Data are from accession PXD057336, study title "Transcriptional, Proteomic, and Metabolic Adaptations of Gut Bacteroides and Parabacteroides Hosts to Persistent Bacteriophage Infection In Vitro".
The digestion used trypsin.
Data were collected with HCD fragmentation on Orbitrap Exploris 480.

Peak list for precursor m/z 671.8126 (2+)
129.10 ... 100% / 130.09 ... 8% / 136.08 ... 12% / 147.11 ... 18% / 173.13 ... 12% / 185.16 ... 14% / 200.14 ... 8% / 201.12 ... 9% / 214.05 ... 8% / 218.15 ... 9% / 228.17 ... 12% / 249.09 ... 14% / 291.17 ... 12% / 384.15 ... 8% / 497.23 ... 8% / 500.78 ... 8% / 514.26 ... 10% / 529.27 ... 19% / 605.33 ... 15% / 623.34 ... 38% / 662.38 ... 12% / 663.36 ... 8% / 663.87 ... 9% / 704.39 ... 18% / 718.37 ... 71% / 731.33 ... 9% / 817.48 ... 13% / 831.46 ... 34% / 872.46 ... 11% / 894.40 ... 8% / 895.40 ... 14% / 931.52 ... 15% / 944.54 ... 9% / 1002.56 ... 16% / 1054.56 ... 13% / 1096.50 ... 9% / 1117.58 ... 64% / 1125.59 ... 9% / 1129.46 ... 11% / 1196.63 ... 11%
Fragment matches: 497.23 y4 | 249.09 b2 +TM(+15.99) | 1096.50 b10 | 731.33 b7-H2O | 136.08 immonium Y
Proposed sequence: TM(+15.99)VGEKSPSYLD
Chance of being right: 90%
Mods: oxidation on M2; Monoisotopic mass: 1341.6122 Da; Error: -1.2 ppm; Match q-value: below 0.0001; Precursor neutral mass: 1341.611 Da